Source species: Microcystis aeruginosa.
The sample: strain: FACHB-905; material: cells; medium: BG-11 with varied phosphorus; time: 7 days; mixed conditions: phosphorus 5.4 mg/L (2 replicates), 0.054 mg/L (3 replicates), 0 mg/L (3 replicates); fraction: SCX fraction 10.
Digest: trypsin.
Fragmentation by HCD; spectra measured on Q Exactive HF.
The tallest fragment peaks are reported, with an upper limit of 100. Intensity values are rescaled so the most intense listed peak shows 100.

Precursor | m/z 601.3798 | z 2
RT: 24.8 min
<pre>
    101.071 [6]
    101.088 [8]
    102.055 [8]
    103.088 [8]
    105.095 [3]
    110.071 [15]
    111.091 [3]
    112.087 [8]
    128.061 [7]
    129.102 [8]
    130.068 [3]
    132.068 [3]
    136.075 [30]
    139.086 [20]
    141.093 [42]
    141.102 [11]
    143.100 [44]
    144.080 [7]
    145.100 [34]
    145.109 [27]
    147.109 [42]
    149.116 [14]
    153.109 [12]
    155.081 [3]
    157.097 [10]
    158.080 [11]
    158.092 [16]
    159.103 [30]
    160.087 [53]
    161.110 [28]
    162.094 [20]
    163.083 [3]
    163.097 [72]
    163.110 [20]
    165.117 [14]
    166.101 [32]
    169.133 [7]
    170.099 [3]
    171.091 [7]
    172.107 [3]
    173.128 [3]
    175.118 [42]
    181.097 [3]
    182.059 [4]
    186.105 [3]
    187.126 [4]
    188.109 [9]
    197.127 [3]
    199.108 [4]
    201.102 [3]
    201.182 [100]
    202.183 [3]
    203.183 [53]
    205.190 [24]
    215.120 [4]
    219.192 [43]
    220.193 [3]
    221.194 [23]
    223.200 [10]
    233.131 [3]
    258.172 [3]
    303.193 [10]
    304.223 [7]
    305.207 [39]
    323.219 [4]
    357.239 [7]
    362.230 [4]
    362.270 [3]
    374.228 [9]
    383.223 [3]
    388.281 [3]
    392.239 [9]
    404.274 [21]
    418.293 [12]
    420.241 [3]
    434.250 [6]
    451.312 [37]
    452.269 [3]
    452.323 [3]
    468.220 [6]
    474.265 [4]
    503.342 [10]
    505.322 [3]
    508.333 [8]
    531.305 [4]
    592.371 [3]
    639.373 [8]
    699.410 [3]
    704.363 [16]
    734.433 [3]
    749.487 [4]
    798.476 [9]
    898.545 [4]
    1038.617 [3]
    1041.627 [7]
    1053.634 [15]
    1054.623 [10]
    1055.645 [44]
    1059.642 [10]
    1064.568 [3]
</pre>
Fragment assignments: y1 +R 175.118, y7 699.410, y8 +V 798.476, b1 +(itraq8)-V 404.274, b2 +V 503.342, y1-17 158.092, precursor-18^2 592.371, imm. R-17 112.087
First choice: (itraq8)-VVVLGPTGR
Match confidence: 90%
Modified residues: an iTRAQ 8-plex tag on the N-terminus; Mass error: -3.9 ppm; Protein's organism: Microcystis aeruginosa